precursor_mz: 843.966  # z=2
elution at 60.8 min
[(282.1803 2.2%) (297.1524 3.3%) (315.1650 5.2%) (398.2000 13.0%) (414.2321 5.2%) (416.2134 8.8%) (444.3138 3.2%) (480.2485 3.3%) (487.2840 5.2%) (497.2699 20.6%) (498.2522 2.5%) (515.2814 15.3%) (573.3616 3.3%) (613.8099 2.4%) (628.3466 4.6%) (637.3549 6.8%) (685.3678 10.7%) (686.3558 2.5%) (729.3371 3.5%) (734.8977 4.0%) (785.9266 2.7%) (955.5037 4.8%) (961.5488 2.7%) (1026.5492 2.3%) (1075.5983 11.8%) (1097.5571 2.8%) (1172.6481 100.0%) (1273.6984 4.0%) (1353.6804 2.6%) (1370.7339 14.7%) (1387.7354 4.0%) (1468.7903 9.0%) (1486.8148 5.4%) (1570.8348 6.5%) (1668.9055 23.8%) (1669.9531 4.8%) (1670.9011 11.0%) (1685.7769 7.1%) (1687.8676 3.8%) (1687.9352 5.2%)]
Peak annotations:
444.3138 → y4
573.3616 → y5 +E
961.5488 → y9
1075.5983 → y11 +GG
1172.6481 → y12 +P
1273.6984 → y13 +T
637.3549 → y13^2+
1387.7354 → y14 +N
1486.8148 → y15 +V
414.2321 → b4
515.2814 → b5 +T
628.3466 → y13-H2O^2+
1370.7339 → y14-NH3
685.3678 → y14-H2O^2+
1468.7903 → y15-H2O
734.8977 → y15-H2O^2+
1570.8348 → y16-NH3
785.9266 → y16-NH3^2+
282.1803 → b3-H2O
497.2699 → b5-H2O
498.2522 → b5-NH3
1097.5571 → b12-NH3
487.2840 → a5
297.1524 → int TVN-H2O
315.1650 → int TVN
416.2134 → int TVNT
Interpretation: VTVNTPGGSSTLEIIAK
Estimated probability: 0.99
PTMs: none; Molecular formula: C73H127N19O26; Calculated mass: 1685.9200 Da; Cleavages seen: 8 of 16; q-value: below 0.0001; Measured neutral mass: 1685.917 Da; Residues whose order the peaks leave open: V1-T2, S9-L12, I14-K17

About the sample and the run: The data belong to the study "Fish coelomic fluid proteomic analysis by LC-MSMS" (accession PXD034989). Proteins were subjected to digestion with trypsin. Measured on timsTOF Pro.